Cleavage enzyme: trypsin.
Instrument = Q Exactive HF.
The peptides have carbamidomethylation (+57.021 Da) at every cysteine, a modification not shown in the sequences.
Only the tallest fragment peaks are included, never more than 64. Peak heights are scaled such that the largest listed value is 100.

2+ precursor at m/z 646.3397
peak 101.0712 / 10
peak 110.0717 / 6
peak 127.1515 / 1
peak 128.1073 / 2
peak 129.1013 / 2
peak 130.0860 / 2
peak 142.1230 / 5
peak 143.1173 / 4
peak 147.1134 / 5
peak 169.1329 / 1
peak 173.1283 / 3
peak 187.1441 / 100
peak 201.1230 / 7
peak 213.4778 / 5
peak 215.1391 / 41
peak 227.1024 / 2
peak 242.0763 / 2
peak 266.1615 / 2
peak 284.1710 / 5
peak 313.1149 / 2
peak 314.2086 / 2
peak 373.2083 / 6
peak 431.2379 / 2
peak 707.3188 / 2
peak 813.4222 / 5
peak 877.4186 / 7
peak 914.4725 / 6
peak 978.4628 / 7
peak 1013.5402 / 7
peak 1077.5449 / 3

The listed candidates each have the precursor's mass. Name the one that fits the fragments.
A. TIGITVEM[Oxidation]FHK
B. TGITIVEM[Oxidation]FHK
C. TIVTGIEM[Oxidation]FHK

C, namely TIVTGIEM[Oxidation]FHK. Matched b and y ions per candidate: 6 for A, 5 for B and 9 for C.

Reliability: high
Fragment assignments: 110.0717 -> immonium H; 129.1013 -> y1-H2O; 130.0860 -> y1-NH3; 147.1134 -> y1; 173.1283 -> internal VT-CO; 187.1441 -> a2; 201.1230 -> internal VT; 215.1391 -> b2; 266.1615 -> y2-H2O; 284.1710 -> y2; 314.2086 -> b3; 431.2379 -> y3; 707.3188 -> y5; 813.4222 -> y7-CH4SO; 877.4186 -> y7; 914.4725 -> y8-CH4SO; 978.4628 -> y8; 1013.5402 -> y9-CH4SO; 1077.5449 -> y9